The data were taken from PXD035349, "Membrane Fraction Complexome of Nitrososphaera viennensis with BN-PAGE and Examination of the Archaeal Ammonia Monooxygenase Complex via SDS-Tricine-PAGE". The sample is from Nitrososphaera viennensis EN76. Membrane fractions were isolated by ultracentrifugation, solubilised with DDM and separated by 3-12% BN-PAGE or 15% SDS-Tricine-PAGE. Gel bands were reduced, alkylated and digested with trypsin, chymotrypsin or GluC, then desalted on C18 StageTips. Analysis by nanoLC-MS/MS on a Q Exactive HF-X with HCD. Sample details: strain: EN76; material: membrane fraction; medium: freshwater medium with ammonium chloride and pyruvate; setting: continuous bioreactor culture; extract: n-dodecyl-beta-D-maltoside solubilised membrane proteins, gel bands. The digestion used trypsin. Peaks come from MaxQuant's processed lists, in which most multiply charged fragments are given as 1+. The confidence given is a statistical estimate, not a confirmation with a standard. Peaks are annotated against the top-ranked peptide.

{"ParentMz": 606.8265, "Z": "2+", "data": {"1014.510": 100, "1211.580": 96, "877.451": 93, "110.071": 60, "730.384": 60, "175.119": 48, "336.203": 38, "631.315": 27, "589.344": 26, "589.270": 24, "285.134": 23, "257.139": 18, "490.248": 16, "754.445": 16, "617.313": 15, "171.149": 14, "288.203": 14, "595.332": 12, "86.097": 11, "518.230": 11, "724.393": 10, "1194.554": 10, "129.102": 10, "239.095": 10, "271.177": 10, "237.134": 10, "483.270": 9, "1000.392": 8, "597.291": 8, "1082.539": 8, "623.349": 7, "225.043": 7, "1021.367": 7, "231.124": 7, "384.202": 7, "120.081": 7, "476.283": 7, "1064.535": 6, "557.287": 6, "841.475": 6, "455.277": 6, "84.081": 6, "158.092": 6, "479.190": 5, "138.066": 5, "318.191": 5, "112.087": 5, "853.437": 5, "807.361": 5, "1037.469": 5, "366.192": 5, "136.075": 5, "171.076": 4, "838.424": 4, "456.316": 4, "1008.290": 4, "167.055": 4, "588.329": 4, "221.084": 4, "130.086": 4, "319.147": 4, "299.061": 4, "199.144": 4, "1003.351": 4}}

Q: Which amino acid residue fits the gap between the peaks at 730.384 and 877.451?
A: Gap of 147.067 observed, consistent with residue mass 147.068 for phenylalanine (F).

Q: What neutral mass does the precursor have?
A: It comes to 1211.638 Da, via (m/z − 1.00728) × 2.

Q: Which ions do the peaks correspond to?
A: y1 175.119, y4 518.230, y5 631.315, y6 730.384, y7 877.451, y8 1014.510, y9^2 557.287, b2 199.144, b3 336.203, b4 483.270, y1-NH3 158.092, b3-H2O 318.191, a2 171.149, a4 455.277, internal VH 237.134, internal HF-CO 257.139, internal HF 285.134, internal VHF 384.202, imm. L/I 86.097, imm. H 110.071, imm. R-NH3 112.087, imm. F 120.081

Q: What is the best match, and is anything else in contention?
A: {"VVHFVLNNDR": "99%"}

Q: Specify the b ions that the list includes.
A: b2, b3 and b4.

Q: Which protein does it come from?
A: Uncharacterized protein (NVIE_014240, A0A060HGA7), residues 279 to 288.